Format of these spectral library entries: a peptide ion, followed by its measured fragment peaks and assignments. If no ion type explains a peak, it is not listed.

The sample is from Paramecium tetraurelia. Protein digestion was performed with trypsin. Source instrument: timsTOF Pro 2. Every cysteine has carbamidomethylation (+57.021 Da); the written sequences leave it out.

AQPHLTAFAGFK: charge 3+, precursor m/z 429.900
110.071 26 imm(H)
120.081 57 imm(F)
129.102 37 y1-H2O
130.086 16 y1-NH3
147.112 23 y1
183.075 39 b2-NH3
200.102 39 b2
207.123 15 internal PH-CO
223.153 6 internal HL-CO
235.118 92 internal PH
251.149 13 internal HL
294.179 4 y2
351.201 23 y3
352.193 3 internal HLT
422.238 23 y4
544.792 13 y10^2
569.303 13 y5
640.339 21 y6
741.389 72 y7
854.475 100 y8
991.528 54 y9
Match probability: 99%

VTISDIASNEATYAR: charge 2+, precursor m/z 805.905
136.075 26 imm(Y)
173.128 8 a2
175.118 5 y1
183.112 5 b2-H2O
201.122 18 b2
296.196 17 b3-H2O
316.148 17 internal ISD
401.234 6 b4
409.219 7 y3
498.255 5 b5-H2O
581.300 10 y5
824.389 10 y7
911.409 47 y8
982.455 100 y9
1095.534 28 y10
1210.572 29 y11
1297.603 68 y12
Match probability: 99%

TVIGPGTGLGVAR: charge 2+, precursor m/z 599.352
86.097 44 imm(L/I)
155.081 5 internal GP
173.128 68 a2
175.118 8 y1
201.124 52 b2
414.240 12 y9^2
572.351 13 y6
730.417 11 y8
827.468 54 y9
884.489 100 y10
997.570 63 y11
Match probability: 99%